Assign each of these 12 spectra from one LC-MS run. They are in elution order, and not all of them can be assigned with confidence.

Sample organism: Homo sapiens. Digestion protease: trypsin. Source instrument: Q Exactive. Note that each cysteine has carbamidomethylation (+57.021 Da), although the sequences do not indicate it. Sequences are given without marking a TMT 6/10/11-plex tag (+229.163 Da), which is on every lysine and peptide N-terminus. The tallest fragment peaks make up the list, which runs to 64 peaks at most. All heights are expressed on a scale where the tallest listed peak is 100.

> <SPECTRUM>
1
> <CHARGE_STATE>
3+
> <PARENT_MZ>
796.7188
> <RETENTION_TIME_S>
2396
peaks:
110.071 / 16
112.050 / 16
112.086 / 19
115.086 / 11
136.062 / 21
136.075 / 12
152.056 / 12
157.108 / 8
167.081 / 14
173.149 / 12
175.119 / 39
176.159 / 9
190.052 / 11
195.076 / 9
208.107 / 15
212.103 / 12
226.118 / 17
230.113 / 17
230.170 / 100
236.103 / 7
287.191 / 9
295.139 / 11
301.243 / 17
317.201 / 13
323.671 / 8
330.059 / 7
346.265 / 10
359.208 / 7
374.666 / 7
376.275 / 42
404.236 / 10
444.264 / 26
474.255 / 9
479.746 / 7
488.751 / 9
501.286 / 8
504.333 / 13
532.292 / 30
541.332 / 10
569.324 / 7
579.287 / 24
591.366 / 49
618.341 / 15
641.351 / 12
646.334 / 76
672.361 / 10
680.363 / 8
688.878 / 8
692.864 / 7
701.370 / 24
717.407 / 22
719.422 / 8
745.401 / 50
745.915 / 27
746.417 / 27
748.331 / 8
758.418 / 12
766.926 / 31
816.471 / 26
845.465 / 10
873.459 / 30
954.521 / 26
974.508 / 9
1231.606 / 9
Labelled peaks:
| m/z | ion |
|---|---|
| 230.170 | whole tag |
| 317.201 | b1 |
| 376.275 | y1 |
| 404.236 | b2 |
| 504.333 | y2 |
| 532.292 | b3 |
| 591.366 | y3 |
| 618.341 | a4 |
| 646.334 | b4 |
| 717.407 | a5 |
| 719.422 | y4 |
| 745.401 | b5 |
| 816.471 | y5 |
| 845.465 | a6 |
| 873.459 | b6 |
| 974.508 | b7 |
| 1231.606 | b9 |
Potential peptides:
* SSQNVQTQESSS(+79.97)PQSQK: moderate, 70%
* SSQNVQTQESS(+79.97)SPQSQK: very weak, 15%
* SSQNVQTQES(+79.97)SSPQSQK: very weak, 10%
Positional isomers that this scan does not fully resolve.
Species: Homo sapiens

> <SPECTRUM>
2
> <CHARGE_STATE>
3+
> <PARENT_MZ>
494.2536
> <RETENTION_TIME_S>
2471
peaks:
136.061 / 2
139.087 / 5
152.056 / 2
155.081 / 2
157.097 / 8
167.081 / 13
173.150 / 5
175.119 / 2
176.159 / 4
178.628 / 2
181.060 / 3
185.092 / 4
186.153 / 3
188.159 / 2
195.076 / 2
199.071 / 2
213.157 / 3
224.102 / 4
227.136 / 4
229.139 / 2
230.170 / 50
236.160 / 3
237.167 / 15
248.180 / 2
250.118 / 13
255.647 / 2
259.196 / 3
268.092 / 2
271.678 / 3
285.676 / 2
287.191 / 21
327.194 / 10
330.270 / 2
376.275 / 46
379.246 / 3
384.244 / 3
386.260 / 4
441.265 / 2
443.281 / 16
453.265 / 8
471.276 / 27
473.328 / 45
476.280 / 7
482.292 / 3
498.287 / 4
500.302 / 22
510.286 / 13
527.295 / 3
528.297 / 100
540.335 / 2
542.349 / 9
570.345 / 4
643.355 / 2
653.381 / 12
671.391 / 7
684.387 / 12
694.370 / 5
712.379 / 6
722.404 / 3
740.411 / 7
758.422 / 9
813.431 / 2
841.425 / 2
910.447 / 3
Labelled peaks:
| m/z | ion |
|---|---|
| 155.081 | int. GP |
| 157.097 | int. PS-CO |
| 167.081 | int. PS-H2O |
| 185.092 | int. PS |
| 230.170 | whole tag |
| 237.167 | y2++ |
| 259.196 | a1 |
| 271.678 | y3-H3PO4++ |
| 287.191 | b1 |
| 376.275 | y1 |
| 384.244 | b2 |
| 443.281 | a3 |
| 453.265 | b3-H2O |
| 471.276 | b3 |
| 473.328 | y2 |
| 500.302 | a4 |
| 510.286 | b4-H2O |
| 528.297 | b4 |
| 542.349 | y3-H3PO4 |
| 671.391 | y4-H3PO4 |
| 684.387 | a6 |
| 694.370 | b6-H2O |
| 712.379 | b6 |
| 758.422 | y5-H3PO4 |
| 813.431 | a7 |
| 841.425 | b7 |
| 910.447 | b8-H3PO4 |
Potential peptides:
* GPSGPSES(+79.97)PK: very strong, 99%
Elemental formula: C55[13C]8H104N13[15N]2O23P; Monoisotopic mass: 1479.7376 Da; Mass error: +0.9 ppm; Cleavages seen: 8 of 9; Species: Homo sapiens; Order taken from the database: P5-S6

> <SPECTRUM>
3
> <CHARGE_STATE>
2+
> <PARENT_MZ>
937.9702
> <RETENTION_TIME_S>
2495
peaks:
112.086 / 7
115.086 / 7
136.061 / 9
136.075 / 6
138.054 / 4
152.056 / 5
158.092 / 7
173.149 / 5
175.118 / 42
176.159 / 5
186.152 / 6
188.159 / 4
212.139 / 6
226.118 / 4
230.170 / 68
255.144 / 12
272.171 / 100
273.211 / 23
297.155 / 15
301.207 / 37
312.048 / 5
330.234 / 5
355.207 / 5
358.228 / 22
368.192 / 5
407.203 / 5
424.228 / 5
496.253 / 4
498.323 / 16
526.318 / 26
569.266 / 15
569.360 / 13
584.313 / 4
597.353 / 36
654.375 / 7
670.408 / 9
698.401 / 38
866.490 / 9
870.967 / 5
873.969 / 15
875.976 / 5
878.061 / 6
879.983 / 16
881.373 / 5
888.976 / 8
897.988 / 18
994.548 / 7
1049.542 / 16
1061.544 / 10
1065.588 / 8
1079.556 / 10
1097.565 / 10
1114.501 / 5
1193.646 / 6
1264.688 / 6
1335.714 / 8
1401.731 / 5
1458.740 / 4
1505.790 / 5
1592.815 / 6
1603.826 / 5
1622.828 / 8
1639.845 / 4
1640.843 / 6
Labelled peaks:
| m/z | ion |
|---|---|
| 112.086 | Imm-R-NH3 |
| 158.092 | y1-NH3 |
| 175.118 | y1 |
| 226.118 | int. GPA |
| 230.170 | whole tag |
| 255.144 | y2-NH3 |
| 272.171 | y2 |
| 273.211 | a1 |
| 297.155 | int. PAQ |
| 301.207 | b1 |
| 330.234 | a2 |
| 355.207 | y3-H3PO4 |
| 358.228 | b2 |
| 368.192 | int. PAQA |
| 496.253 | int. PAQAQ |
| 498.323 | a4 |
| 526.318 | b4 |
| 569.360 | a5 |
| 584.313 | y6-H3PO4 |
| 597.353 | b5 |
| 670.408 | a6 |
| 698.401 | b6 |
| 866.490 | b8 |
| 888.976 | precursor-H3PO4++ |
| 994.548 | b9 |
| 1065.588 | b10 |
| 1079.556 | y11-H3PO4 |
| 1193.646 | b11 |
| 1264.688 | b12 |
| 1335.714 | b13 |
| 1505.790 | b15-H3PO4 |
Potential peptides:
* AGPAATPAQAQAAST(+79.97)PR: strong, 95%
Elemental formula: C73[13C]4H129N23[15N]O28P; Monoisotopic mass: 1873.9250 Da; Mass error: +0.4 ppm; Cleavages seen: 13 of 16; Species: Homo sapiens; Order taken from the database: P3-A4, P7-A8, S14-T15

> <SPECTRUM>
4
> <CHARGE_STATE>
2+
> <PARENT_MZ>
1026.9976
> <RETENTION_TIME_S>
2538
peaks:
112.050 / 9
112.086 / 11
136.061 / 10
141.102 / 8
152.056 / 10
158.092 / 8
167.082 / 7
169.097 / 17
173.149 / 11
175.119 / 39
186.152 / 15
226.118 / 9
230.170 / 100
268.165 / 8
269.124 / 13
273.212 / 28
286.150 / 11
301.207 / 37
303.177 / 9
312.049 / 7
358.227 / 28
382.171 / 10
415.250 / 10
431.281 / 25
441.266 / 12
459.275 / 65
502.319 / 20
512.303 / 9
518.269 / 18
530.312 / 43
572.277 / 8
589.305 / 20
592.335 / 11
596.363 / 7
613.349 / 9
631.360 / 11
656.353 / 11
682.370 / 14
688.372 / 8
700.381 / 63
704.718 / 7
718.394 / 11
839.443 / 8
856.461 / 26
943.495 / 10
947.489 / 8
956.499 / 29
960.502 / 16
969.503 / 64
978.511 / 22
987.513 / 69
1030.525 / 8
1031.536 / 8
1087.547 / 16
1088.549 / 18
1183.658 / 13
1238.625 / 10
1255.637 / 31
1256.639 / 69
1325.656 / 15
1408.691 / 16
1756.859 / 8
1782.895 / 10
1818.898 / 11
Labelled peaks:
| m/z | ion |
|---|---|
| 112.086 | Imm-R-NH3 |
| 141.102 | int. PA-CO |
| 158.092 | y1-NH3 |
| 169.097 | int. PA |
| 175.119 | y1 |
| 226.118 | int. PAG |
| 230.170 | whole tag |
| 268.165 | int. PAV |
| 273.212 | a1 |
| 286.150 | y2-NH3 |
| 301.207 | b1 |
| 303.177 | y2 |
| 358.227 | b2 |
| 431.281 | a3 |
| 441.266 | b3-H2O |
| 459.275 | b3 |
| 502.319 | a4 |
| 512.303 | b4-H2O |
| 518.269 | y5 |
| 530.312 | b4 |
| 572.277 | y6-NH3 |
| 589.305 | y6 |
| 613.349 | b5-H2O |
| 631.360 | b5 |
| 688.372 | y7 |
| 700.381 | b6-H3PO4 |
| 839.443 | y9-NH3 |
| 856.461 | y9 |
| 943.495 | y10 |
| 1030.525 | y11 |
| 1031.536 | y11 isotope |
| 1087.547 | y12 |
| 1088.549 | y12 isotope |
| 1255.637 | y14 |
Potential peptides:
* AGTATS(+79.97)PAGSSPAVAGGTQR: very strong, 99%
Elemental formula: C78[13C]4H139N25[15N]O33P; Monoisotopic mass: 2051.9840 Da; Mass error: -1.6 ppm; Cleavages seen: 15 of 19; Species: Homo sapiens; Order taken from the database: P7-A8, P12-A13, G16-T18

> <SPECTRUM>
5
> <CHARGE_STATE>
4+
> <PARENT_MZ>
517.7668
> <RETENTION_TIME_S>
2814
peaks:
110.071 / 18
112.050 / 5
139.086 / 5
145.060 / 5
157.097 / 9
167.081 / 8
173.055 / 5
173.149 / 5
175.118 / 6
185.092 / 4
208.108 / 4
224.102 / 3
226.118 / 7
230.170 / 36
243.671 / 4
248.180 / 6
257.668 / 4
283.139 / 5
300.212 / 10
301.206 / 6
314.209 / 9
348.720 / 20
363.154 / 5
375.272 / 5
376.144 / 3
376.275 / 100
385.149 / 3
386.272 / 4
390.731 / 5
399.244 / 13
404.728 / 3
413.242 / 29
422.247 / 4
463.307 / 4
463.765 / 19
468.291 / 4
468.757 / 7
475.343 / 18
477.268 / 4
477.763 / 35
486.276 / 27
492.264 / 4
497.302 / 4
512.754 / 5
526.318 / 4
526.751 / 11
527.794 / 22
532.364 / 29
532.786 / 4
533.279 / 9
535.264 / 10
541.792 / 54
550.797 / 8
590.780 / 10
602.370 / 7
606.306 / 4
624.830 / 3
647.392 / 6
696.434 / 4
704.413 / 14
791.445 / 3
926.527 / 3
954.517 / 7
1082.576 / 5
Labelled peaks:
| m/z | ion |
|---|---|
| 145.060 | int. SG |
| 157.097 | int. GV |
| 167.081 | int. PS-H2O |
| 185.092 | int. PS |
| 226.118 | int. QP |
| 230.170 | whole tag |
| 257.668 | b2++ |
| 314.209 | b3++ |
| 348.720 | b4-H3PO4++ |
| 376.275 | y1 |
| 386.272 | b1 |
| 413.242 | b5-H3PO4++ |
| 475.343 | y2 |
| 477.763 | b6-H3PO4++ |
| 497.302 | b2-NH3 |
| 526.751 | b6++ |
| 532.364 | y3 |
| 541.792 | b7-H3PO4++ |
| 590.780 | b7++ |
| 696.434 | b4-H3PO4 |
| 954.517 | b6-H3PO4 |
| 1082.576 | b7-H3PO4 |
Potential peptides:
* RQLS(+79.97)EEQPSGNGVK as its M+1 isotope: strong, 90%
Elemental formula: C78[13C]8H146N23[15N]2O31P; Monoisotopic mass: 2066.0563 Da; Cleavages seen: 8 of 13; Species: Homo sapiens; Order taken from the database: S4-E6, P8-N11

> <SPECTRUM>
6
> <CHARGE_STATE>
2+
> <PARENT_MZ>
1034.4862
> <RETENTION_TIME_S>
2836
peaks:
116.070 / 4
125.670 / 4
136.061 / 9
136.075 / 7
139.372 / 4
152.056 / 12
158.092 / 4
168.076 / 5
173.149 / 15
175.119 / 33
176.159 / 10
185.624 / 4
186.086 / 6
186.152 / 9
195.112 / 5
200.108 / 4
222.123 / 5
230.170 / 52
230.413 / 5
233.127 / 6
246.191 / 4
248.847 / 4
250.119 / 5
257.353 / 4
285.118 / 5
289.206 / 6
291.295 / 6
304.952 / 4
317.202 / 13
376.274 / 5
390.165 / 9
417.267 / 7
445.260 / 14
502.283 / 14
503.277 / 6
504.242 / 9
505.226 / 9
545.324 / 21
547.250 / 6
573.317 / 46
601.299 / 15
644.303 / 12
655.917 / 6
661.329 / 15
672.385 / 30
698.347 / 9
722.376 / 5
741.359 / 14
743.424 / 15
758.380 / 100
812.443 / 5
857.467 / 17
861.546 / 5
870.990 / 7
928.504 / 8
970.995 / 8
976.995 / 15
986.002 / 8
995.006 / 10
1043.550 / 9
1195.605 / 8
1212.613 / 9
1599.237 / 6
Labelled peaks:
| m/z | ion |
|---|---|
| 136.075 | Imm-Y |
| 158.092 | y1-NH3 |
| 175.119 | y1 |
| 186.086 | int. QG |
| 195.112 | int. PP |
| 230.170 | whole tag |
| 289.206 | a1 |
| 317.202 | b1 |
| 390.165 | int. PYE |
| 417.267 | a2 |
| 445.260 | b2 |
| 502.283 | b3 |
| 545.324 | a4 |
| 547.250 | y4-NH3 |
| 573.317 | b4 |
| 644.303 | y5-NH3 |
| 661.329 | y5 |
| 672.385 | b5 |
| 741.359 | y6-NH3 |
| 743.424 | b6 |
| 758.380 | y6 |
| 857.467 | b7 |
| 928.504 | b8 |
| 1212.613 | b11-H3PO4 |
Potential peptides:
* SQGAVANANST(+79.97)PPPYER: moderate, 75%
* SQGAVANANS(+79.97)TPPPYER: very weak, 25%
Positional isomers that this scan does not fully resolve.
Species: Homo sapiens

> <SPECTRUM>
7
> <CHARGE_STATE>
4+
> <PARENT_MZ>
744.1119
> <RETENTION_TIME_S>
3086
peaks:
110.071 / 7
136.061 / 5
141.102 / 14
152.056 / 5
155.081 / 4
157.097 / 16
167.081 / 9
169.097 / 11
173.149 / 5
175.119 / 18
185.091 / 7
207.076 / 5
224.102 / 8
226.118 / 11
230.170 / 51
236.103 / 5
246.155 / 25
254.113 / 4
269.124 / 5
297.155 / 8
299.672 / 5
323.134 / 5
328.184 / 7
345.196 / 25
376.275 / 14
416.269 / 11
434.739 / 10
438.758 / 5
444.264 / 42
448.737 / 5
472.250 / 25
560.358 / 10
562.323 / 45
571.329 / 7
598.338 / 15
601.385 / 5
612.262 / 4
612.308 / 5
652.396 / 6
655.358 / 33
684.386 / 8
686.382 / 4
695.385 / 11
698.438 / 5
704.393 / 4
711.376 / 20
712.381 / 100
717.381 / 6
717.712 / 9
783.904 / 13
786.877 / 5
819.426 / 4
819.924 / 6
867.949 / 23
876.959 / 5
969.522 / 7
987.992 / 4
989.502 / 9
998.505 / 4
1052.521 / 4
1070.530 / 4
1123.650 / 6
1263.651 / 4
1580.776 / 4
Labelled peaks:
| m/z | ion |
|---|---|
| 141.102 | int. AP-CO |
| 155.081 | int. PG |
| 157.097 | int. PS-CO |
| 167.081 | int. PS-H2O |
| 169.097 | int. AP |
| 175.119 | y1 |
| 185.091 | int. PS |
| 226.118 | int. PAG |
| 230.170 | whole tag |
| 246.155 | y2 |
| 269.124 | int. PGGG |
| 297.155 | int. APAG |
| 345.196 | b1 |
| 416.269 | a2 |
| 444.264 | b2 |
| 472.250 | y4 |
| 562.323 | y9-H3PO4++ |
| 598.338 | b4 |
| 612.308 | y6-H3PO4 |
| 655.358 | b5 |
| 684.386 | a6 |
| 712.381 | b6 |
| 783.904 | y14-H3PO4++ |
| 819.426 | y15-H3PO4++ |
| 819.924 | y15-H3PO4++ isotope |
| 867.949 | y16-H3PO4++ |
| 1052.521 | b10-H2O |
| 1070.530 | b10 |
| 1123.650 | y9-H3PO4 |
Potential peptides:
* DVPGGGPSSSAPAGAEADGPKAS(+79.97)PEAR: very strong, 99%
Elemental formula: C116[13C]8H200N33[15N]2O47P; Monoisotopic mass: 2972.4283 Da; Mass error: -3.3 ppm; Cleavages seen: 9 of 26; Species: Homo sapiens; Order taken from the database: P3-G4, P7-S10, A11-S23, P24-E25

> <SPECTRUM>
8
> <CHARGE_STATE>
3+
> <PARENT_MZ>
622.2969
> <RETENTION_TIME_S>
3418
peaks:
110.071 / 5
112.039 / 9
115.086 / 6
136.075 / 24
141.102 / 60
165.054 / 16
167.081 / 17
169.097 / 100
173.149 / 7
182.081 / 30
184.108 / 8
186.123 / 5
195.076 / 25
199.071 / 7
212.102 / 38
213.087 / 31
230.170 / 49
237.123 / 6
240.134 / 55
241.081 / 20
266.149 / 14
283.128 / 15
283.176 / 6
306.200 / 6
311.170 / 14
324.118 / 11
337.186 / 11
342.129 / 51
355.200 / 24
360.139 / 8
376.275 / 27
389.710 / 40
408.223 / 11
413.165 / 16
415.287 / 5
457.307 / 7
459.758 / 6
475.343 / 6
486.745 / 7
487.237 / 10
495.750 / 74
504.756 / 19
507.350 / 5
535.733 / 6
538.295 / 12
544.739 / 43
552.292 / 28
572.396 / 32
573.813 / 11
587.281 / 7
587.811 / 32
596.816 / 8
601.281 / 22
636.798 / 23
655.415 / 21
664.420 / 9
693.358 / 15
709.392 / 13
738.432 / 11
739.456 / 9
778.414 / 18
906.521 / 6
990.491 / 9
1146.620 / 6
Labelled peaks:
| m/z | ion |
|---|---|
| 110.071 | Imm-H |
| 136.075 | Imm-Y |
| 182.081 | y1 |
| 230.170 | whole tag |
| 283.128 | y2 |
| 311.170 | int. PNV |
| 355.200 | b4++ |
| 389.710 | b5-H3PO4++ |
| 457.307 | b2 |
| 495.750 | b7-H3PO4++ |
| 535.733 | b7-H2O++ |
| 544.739 | b7++ |
| 552.292 | b8-H3PO4++ |
| 587.811 | b9-H3PO4++ |
| 601.281 | b8++ |
| 636.798 | b9++ |
| 693.358 | b11-H3PO4++ |
| 709.392 | b4 |
| 778.414 | b5-H3PO4 |
| 990.491 | b7-H3PO4 |
Potential peptides:
* ARHDS(+79.97)PDLAPNVTY: very strong, 99%
Elemental formula: C75[13C]4H123N21[15N]O28P; Monoisotopic mass: 1863.8719 Da; Mass error: -1.6 ppm; Cleavages seen: 7 of 13; Species: Homo sapiens; Order taken from the database: A1-R2, H3-D4, S5-D7, P10-V12

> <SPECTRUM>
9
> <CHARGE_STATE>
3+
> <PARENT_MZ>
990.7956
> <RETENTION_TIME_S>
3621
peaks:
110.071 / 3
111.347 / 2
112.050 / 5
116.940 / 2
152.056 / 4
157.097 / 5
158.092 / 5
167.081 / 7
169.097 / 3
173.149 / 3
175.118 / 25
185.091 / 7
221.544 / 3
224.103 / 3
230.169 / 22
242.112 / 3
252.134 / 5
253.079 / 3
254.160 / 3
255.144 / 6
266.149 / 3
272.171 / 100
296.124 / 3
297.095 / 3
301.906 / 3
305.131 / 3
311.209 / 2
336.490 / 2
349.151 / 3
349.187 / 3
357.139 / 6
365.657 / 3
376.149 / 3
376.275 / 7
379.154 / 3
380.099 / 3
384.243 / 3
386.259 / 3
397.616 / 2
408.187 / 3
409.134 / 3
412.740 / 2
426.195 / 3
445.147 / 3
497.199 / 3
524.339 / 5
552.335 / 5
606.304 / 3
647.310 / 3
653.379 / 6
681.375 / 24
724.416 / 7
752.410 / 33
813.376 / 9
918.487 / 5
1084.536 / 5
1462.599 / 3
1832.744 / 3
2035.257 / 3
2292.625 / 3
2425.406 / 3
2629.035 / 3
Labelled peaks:
| m/z | ion |
|---|---|
| 157.097 | int. SP-CO |
| 158.092 | y1-NH3 |
| 167.081 | int. SP-H2O |
| 169.097 | int. PA |
| 175.118 | y1 |
| 185.091 | int. SP |
| 224.103 | int. PSG-H2O |
| 230.169 | whole tag |
| 242.112 | int. PSG |
| 254.160 | y2-H2O |
| 255.144 | y2-NH3 |
| 266.149 | int. PPA |
| 272.171 | y2 |
| 357.139 | int. PSGD |
| 376.149 | int. PYD |
| 384.243 | b2 |
| 524.339 | a4 |
| 552.335 | b4 |
| 647.310 | y5 |
| 653.379 | a5 |
| 681.375 | b5 |
| 724.416 | a6 |
| 752.410 | b6 |
| 918.487 | b8-H3PO4 |
| 1084.536 | y10 |
Potential peptides:
* PGPAEAPS(+79.97)PTASPSGDASPPATAPYDPR: weak, 40%
* PGPAEAPSPTASPSGDAS(+79.97)PPATAPYDPR: very weak, 25%
* PGPAEAPSPTAS(+79.97)PSGDASPPATAPYDPR: very weak, 15%
Positional isomers that this scan does not fully resolve.
Species: Homo sapiens

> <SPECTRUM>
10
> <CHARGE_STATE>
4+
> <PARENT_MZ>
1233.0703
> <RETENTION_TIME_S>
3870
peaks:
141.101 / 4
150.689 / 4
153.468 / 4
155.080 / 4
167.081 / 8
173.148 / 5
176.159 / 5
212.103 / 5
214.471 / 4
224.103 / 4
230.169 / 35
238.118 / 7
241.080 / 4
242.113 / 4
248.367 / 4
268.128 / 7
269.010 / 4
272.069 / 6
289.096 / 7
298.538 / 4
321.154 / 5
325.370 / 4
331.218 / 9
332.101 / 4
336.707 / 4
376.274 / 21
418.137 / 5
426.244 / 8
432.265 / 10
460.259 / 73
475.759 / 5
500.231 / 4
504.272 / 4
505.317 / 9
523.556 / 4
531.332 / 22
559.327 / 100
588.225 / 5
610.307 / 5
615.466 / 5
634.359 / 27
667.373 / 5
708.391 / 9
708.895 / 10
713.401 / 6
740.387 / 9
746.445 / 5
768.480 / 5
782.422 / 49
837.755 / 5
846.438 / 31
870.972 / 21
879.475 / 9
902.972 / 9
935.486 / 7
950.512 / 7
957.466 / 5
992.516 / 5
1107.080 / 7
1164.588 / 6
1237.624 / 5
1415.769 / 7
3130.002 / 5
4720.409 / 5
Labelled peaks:
| m/z | ion |
|---|---|
| 155.080 | int. PG |
| 224.103 | int. GPS-H2O |
| 230.169 | whole tag |
| 242.113 | int. GPS |
| 289.096 | int. CQ |
| 331.218 | b1 |
| 332.101 | int. GNC |
| 376.274 | y1 |
| 418.137 | int. CQE |
| 432.265 | a2 |
| 460.259 | b2 |
| 500.231 | int. PSTVD |
| 505.317 | y2 |
| 531.332 | a3 |
| 559.327 | b3 |
| 634.359 | y3 |
| 708.391 | y8-CH4SO++ |
| 708.895 | y8-CH4SO++ isotope |
| 713.401 | b5 |
| 740.387 | y8++ |
| 782.422 | b6-H3PO4 |
| 846.438 | y5 |
| 870.972 | y11-CH4SO++ |
| 879.475 | b7-H3PO4 |
| 902.972 | y11++ |
| 950.512 | b8-H3PO4 |
| 957.466 | y6-H2O |
| 1237.624 | b11-H3PO4 |
| 1415.769 | y8-CH4SO |
Potential peptides:
* TEVPGS(+79.97)PAGTEGNCQEATGPSTVDTQNEPLDM(+15.99)KEPDEEK as its M+1 isotope: weak, 60%
* TEVPGS(+79.97)PAGTEGNCQEATGPSTVDTQN(+0.98)EPLDM(+15.99)KEPDEEK: very weak, 10%
* TEVPGS(+79.97)PAGTEGN(+0.98)CQEATGPSTVDTQNEPLDM(+15.99)KEPDEEK: very weak, 10%
The extra dalton could be deamidation or an isotope peak.
Species: Homo sapiens

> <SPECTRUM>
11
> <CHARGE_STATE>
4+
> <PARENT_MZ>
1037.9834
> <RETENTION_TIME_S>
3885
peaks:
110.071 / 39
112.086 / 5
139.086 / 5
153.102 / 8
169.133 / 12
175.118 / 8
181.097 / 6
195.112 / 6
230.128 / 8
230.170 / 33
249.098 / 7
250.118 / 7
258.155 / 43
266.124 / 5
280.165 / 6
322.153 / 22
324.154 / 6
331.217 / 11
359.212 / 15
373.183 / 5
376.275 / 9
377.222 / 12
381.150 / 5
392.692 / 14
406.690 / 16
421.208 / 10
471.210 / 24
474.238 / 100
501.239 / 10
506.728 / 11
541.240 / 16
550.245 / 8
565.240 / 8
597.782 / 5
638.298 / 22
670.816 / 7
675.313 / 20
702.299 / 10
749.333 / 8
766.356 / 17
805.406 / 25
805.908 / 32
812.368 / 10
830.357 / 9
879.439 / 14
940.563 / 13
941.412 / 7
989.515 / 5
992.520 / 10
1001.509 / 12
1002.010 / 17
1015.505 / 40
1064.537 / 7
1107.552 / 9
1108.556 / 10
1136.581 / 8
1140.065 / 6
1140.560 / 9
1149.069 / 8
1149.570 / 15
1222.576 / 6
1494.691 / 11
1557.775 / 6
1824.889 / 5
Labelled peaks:
| m/z | ion |
|---|---|
| 110.071 | Imm-H |
| 112.086 | Imm-R-NH3 |
| 175.118 | y1 |
| 230.170 | whole tag |
| 258.155 | y2-CH4SO |
| 322.153 | y2 |
| 324.154 | int. PPE |
| 331.217 | a1 |
| 359.212 | b1 |
| 373.183 | y3-CH4SO |
| 381.150 | int. HQD |
| 421.208 | int. PPPE |
| 474.238 | b2 |
| 501.239 | y4-CH4SO |
| 541.240 | b9-H3PO4++ |
| 565.240 | y4 |
| 597.782 | b10-H3PO4++ |
| 638.298 | y5-CH4SO |
| 702.299 | y5 |
| 766.356 | y6-CH4SO |
| 830.357 | y6 |
| 879.439 | y7-CH4SO |
| 992.520 | y8-CH4SO |
| 1107.552 | y9-CH4SO |
| 1108.556 | y9-CH4SO isotope |
| 1149.069 | b20-H3PO4++ |
| 1149.570 | b20-H3PO4++ isotope |
| 1222.576 | y10-CH4SO |
| 1494.691 | y13-CH4SO |
Potential peptides:
* EN(+0.98)GS(+79.97)GHEASLQLRPPPEPSTPVSGQDDLIQHQDM(+15.99)R: strong, 90%
Elemental formula: C167[13C]4H272N50[15N]O65PS; Monoisotopic mass: 4147.9109 Da; Mass error: -1.5 ppm; Cleavages seen: 7 of 34; Species: Homo sapiens; Order taken from the database: G3-I29, Q32-D33

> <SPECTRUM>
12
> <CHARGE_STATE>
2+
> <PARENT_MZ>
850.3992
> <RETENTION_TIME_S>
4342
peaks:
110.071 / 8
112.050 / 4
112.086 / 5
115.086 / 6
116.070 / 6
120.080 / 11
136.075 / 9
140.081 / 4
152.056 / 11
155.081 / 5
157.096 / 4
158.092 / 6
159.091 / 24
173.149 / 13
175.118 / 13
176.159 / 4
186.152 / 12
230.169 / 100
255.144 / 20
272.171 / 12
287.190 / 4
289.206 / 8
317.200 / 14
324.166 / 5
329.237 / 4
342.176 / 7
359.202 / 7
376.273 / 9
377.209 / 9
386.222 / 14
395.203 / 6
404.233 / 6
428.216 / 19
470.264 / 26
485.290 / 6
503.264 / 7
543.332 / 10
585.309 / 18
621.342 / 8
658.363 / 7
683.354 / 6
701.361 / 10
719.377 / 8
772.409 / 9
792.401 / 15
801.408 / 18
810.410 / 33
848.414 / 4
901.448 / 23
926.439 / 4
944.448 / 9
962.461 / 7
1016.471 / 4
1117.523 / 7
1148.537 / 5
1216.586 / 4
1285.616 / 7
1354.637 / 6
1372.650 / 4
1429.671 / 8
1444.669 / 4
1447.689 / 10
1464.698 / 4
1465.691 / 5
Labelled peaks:
| m/z | ion |
|---|---|
| 112.086 | Imm-R-NH3 |
| 158.092 | y1-NH3 |
| 159.091 | Imm-W |
| 175.118 | y1 |
| 230.169 | whole tag |
| 255.144 | y2-NH3 |
| 272.171 | y2 |
| 289.206 | a1 |
| 317.200 | b1 |
| 342.176 | y3-NH3 |
| 359.202 | y3 |
| 386.222 | b2-H3PO4 |
| 485.290 | b3-H3PO4 |
| 658.363 | y5 |
| 701.361 | b5-H3PO4 |
| 772.409 | y6 |
| 801.408 | precursor-H3PO4++ |
| 901.448 | y7 |
| 944.448 | b7-H3PO4 |
| 1016.471 | y8 |
| 1117.523 | y9 |
| 1216.586 | y10 |
| 1285.616 | y11-H3PO4 |
Potential peptides:
* SS(+79.97)VTDENWLSPR: very strong, 98%
Elemental formula: C67[13C]4H112N18[15N]O27P; Monoisotopic mass: 1698.7817 Da; Mass error: +1.3 ppm; Cleavages seen: 10 of 11; Species: Homo sapiens; Order taken from the database: W8-L9